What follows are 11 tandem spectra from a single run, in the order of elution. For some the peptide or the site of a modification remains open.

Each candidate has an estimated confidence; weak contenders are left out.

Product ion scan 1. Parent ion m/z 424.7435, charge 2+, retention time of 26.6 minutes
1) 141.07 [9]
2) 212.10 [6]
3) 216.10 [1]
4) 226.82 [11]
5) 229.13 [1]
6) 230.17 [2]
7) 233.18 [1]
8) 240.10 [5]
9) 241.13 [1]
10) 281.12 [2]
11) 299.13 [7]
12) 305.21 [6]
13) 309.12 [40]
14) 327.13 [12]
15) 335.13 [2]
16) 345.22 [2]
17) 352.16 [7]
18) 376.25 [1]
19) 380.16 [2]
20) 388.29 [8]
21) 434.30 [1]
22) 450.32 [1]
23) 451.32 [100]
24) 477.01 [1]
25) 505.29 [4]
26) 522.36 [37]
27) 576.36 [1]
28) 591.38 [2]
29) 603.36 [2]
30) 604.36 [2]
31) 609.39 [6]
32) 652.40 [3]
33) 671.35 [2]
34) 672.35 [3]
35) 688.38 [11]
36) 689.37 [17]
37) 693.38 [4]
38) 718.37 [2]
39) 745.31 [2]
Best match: unassigned
Observed mass: 847.472 Da

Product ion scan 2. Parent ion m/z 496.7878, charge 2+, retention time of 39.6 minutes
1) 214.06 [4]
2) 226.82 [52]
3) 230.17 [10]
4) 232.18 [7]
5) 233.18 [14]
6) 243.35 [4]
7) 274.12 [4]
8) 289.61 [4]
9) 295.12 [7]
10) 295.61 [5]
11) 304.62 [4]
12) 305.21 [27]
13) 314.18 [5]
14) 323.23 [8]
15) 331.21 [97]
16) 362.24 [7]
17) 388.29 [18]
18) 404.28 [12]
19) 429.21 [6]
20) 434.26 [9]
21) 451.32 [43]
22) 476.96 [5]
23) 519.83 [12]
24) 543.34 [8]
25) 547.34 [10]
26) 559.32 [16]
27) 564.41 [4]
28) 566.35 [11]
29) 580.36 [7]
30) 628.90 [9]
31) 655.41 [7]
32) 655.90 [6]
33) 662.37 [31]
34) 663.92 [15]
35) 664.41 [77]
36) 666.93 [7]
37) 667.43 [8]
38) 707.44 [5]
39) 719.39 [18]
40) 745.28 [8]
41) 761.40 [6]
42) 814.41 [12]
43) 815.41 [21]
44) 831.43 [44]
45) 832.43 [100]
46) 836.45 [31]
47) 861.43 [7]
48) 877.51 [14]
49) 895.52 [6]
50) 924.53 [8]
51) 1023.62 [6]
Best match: no reliable match
Observed mass: 991.561 Da

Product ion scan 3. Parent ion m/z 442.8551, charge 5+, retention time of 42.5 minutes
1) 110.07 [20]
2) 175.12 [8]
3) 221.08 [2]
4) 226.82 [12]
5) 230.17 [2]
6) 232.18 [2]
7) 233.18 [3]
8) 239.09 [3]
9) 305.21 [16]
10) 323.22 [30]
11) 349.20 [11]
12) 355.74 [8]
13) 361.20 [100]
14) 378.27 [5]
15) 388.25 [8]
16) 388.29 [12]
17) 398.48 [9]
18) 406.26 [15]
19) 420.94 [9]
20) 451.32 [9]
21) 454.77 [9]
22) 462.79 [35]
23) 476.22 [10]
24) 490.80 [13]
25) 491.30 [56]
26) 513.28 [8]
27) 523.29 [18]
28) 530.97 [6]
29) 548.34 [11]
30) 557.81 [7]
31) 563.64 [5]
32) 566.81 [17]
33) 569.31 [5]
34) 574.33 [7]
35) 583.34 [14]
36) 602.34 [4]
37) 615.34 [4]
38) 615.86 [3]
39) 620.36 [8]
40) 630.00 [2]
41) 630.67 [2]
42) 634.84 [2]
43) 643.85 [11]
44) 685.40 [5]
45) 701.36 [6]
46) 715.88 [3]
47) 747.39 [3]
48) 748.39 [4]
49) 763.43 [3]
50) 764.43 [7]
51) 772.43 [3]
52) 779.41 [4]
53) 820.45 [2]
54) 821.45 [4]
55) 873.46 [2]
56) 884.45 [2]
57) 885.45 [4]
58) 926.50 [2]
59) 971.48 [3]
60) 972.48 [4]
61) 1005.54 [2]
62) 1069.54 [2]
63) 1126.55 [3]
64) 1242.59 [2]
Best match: not identified
Observed mass: 2209.239 Da

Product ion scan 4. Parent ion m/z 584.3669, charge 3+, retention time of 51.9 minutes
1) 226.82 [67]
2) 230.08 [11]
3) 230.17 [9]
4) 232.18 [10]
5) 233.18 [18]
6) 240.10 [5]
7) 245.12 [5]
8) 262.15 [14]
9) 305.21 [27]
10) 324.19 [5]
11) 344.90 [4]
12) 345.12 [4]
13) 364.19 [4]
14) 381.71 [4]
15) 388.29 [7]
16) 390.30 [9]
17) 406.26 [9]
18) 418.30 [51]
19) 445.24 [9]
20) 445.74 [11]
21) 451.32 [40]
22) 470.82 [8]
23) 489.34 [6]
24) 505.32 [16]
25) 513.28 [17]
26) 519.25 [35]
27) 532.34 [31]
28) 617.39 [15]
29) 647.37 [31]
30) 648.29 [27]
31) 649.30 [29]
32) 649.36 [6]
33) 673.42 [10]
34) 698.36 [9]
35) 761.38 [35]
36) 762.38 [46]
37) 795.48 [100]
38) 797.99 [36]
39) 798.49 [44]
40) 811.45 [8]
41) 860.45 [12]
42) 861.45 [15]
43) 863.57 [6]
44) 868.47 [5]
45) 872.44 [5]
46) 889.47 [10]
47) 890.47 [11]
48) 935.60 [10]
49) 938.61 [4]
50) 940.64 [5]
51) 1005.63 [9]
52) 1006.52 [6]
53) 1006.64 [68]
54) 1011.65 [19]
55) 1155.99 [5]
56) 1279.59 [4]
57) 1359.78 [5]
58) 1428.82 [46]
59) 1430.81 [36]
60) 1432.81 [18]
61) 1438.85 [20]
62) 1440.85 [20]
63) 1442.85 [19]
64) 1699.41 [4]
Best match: (+304.21)-TYELGK(+304.21)K(+304.21)
Match probability: 0.50
Runners-up: another sequence or form [0.50]
Observed mass: 1750.079 Da
Identified fragments: 451.32 (y1) | 940.64 (y3) | 470.82 (y3++) | 673.42 (y6++) | 406.26 (b1) | 698.36 (b3) | 811.45 (b4) | 868.47 (b5) | 305.21 (intact tag)
Probable second peptide in the scan: (+304.21)-INDNQVIEGAESR, charge 3, m/z 583.64; its peaks: 262.15 (y2) | 519.25 (y5) | 532.34 (b2) | 647.37 (b3) | 648.29 (y6) | 761.38 (y7) | 860.45 (y8) | 889.47 (b5)

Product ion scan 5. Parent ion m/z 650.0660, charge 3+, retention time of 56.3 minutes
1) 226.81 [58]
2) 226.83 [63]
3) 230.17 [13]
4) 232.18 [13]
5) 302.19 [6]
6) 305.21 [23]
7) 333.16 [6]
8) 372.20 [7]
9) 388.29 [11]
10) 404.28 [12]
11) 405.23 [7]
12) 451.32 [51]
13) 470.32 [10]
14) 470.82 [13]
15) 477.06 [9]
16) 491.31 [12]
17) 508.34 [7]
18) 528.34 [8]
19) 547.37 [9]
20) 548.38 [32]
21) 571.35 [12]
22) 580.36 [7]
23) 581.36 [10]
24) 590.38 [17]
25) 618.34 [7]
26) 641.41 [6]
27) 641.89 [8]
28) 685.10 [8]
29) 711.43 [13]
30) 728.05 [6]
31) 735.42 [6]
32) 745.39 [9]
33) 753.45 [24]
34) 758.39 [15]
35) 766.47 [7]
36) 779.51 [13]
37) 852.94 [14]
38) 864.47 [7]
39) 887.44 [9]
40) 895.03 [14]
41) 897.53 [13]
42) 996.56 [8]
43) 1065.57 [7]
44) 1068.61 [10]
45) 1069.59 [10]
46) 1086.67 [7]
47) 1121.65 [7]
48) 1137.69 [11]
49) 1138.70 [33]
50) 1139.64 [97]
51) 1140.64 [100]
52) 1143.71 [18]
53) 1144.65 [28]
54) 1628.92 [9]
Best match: no peptide assigned
Observed mass: 1947.176 Da

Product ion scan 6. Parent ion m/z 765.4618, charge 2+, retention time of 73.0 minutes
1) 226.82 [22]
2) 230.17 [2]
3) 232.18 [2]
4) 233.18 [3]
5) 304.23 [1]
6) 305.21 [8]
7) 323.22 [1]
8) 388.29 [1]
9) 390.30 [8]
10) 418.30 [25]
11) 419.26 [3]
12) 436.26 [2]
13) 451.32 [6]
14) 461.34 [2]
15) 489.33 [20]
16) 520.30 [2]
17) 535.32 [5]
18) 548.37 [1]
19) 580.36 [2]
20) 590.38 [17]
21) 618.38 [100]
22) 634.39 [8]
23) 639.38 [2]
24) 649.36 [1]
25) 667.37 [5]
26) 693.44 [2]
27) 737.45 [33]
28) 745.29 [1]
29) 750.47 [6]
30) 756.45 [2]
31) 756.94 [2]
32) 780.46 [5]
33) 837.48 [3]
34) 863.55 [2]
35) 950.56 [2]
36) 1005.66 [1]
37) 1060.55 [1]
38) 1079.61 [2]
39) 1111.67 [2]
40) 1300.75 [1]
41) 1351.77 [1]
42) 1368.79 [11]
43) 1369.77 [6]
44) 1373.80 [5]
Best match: (+304.21)-NTFLGLEK(+304.21)
Match probability: 0.90
Intensity explained: 17%; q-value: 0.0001; Observed mass: 1528.909 Da
Identified fragments: 451.32 (y1) | 580.36 (y2) | 693.44 (y3) | 750.47 (y4) | 863.55 (y5) | 1111.67 (y7) | 419.26 (b1) | 520.30 (b2) | 667.37 (b3) | 780.46 (b4) | 837.48 (b5) | 950.56 (b6) | 1079.61 (b7) | 649.36 (b3-H2O) | 639.38 (a3) | 756.45 (p-H2O++) | 756.94 (p-NH3++) | 305.21 (intact tag)

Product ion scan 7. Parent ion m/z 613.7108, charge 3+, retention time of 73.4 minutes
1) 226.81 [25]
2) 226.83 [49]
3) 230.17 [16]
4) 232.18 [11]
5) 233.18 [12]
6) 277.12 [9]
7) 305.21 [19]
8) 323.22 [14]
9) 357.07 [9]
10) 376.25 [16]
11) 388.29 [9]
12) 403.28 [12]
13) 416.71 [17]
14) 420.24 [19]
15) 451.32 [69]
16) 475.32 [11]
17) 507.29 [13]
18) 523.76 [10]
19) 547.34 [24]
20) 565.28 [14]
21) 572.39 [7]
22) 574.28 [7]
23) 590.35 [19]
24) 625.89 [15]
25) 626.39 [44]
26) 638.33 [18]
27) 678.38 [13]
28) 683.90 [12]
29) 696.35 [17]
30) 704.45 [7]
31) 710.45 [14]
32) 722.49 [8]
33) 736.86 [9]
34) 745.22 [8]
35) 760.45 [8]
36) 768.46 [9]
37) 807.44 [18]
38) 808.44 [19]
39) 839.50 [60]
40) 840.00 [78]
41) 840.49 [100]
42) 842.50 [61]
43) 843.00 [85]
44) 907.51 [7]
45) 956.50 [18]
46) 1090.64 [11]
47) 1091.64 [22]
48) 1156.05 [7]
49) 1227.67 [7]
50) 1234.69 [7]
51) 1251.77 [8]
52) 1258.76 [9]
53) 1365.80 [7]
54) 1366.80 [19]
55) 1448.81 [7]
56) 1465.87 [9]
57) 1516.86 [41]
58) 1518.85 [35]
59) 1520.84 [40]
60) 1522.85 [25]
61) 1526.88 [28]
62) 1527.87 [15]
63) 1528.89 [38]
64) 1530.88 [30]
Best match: (+304.21)-DFEFLK(+304.21)K(+304.21)
Match probability: 0.45
Runners-up: another sequence or form [0.55]
Observed mass: 1838.111 Da
Identified fragments: 451.32 (y1) | 572.39 (y4++) | 710.45 (y6++) | 420.24 (b1) | 696.35 (b3) | 956.50 (b5) | 305.21 (intact tag)

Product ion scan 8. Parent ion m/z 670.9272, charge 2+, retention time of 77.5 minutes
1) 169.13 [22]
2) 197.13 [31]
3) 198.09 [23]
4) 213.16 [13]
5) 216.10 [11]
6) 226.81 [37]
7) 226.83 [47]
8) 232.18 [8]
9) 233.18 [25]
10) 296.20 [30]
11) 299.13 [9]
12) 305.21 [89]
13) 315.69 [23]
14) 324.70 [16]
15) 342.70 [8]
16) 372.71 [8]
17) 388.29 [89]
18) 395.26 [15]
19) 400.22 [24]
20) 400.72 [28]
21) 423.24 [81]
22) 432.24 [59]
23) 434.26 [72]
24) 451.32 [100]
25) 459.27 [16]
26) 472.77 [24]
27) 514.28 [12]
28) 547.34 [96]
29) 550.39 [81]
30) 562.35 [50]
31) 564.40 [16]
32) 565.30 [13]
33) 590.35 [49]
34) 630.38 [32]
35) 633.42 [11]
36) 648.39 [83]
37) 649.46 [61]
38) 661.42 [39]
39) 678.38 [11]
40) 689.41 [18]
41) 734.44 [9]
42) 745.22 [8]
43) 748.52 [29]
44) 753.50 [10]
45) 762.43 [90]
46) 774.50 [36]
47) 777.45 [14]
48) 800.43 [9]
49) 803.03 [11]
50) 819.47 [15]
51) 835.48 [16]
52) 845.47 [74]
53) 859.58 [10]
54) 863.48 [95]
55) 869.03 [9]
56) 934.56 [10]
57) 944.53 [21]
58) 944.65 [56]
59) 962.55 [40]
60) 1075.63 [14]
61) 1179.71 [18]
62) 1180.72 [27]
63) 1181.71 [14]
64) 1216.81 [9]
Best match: unknown
Observed mass: 1339.840 Da

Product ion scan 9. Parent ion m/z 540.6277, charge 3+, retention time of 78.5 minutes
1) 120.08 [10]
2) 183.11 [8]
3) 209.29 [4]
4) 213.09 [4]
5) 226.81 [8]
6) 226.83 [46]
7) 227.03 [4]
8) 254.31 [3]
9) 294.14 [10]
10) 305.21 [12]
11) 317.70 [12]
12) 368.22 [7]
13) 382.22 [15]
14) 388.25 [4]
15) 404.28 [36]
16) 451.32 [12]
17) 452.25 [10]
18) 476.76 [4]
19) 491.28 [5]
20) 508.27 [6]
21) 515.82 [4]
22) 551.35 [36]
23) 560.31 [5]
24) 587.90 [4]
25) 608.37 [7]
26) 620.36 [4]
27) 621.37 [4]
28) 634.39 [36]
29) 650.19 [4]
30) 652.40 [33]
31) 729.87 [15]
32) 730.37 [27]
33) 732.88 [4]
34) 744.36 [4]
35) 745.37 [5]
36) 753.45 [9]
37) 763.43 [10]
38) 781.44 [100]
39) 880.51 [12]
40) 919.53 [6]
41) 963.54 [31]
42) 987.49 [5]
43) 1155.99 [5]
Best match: unknown
Observed mass: 1618.861 Da

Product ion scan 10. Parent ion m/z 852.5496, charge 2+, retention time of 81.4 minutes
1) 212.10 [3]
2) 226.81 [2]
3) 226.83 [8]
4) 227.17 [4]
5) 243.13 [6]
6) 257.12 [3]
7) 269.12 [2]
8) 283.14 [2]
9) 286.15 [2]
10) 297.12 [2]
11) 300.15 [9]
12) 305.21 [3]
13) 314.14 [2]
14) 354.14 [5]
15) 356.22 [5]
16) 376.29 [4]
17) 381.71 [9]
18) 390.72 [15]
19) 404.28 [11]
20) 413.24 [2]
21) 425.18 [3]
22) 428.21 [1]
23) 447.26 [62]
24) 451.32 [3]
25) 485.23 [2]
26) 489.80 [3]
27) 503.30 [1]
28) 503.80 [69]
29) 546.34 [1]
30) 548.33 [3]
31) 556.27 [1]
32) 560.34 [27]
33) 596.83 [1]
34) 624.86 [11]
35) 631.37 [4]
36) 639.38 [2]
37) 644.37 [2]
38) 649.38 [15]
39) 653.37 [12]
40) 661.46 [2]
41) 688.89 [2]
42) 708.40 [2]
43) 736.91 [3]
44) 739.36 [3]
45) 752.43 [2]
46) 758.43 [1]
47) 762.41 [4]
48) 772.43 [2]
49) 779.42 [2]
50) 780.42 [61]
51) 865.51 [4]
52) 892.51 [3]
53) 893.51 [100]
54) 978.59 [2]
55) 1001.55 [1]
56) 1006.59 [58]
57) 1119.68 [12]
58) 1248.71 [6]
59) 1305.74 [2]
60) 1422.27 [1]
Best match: unknown
Observed mass: 1703.085 Da

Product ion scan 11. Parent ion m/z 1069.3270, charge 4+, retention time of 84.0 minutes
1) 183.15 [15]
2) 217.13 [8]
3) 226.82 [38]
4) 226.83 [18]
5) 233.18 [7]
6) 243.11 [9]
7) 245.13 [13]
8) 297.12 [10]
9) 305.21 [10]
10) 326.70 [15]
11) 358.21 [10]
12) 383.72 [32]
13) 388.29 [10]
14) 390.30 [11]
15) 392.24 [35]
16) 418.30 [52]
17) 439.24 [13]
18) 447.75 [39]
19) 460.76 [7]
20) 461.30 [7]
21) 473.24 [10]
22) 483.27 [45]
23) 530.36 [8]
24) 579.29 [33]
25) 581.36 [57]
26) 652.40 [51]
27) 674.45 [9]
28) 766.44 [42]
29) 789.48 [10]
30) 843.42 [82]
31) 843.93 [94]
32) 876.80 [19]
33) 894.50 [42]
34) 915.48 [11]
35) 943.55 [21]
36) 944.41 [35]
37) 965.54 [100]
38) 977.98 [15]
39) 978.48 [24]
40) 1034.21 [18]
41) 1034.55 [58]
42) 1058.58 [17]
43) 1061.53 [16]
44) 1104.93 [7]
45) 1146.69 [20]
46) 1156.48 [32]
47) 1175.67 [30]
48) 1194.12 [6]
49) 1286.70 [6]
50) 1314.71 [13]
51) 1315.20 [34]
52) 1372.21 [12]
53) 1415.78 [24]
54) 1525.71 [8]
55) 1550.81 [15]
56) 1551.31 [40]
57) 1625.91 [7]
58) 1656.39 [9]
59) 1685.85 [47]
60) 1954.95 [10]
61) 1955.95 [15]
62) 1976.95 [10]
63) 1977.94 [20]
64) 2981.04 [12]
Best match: (+304.21)-LYANQAPIPFLNGALK(+304.21)PGDPK(+304.21)PDYSDFQER
Match probability: 0.90
Intensity explained: 59%; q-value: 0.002; Observed mass: 4273.279 Da
Identified fragments: 579.29 (y4) | 944.41 (y7) | 1156.48 (y9) | 1685.85 (y11) | 843.42 (y11++) | 1954.95 (y14) | 977.98 (y14++) | 1194.12 (y15++) | 1314.71 (y18++) | 876.80 (y18+++) | 418.30 (b1) | 581.36 (b2) | 652.40 (b3) | 766.44 (b4) | 894.50 (b5) | 965.54 (b6) | 1175.67 (b8) | 390.30 (a1) | 217.13 (internal-PF-CO) | 243.11 (internal-NQ) | 245.13 (internal-PF) | 358.21 (internal-IPF) | 530.36 (internal-K(+304.21)P) | 674.45 (internal-GALK(+304.21)) | 305.21 (intact tag) | 843.93 (y11++ isotope) | 978.48 (y14++ isotope) | 1315.20 (y18++ isotope) | 1955.95 (y14 isotope)

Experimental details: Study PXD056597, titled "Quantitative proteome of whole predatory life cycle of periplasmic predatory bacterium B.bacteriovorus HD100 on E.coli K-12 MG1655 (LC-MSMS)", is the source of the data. The sample material stems from Bdellovibrio bacteriovorus HD100. Sample details: strain: HD100 and K-12 MG1655; material: cell pellet; genotype: wild type; medium: Ca/HEPES buffer. The peptides result from digestion with trypsin. Data acquired on Orbitrap Fusion Lumos.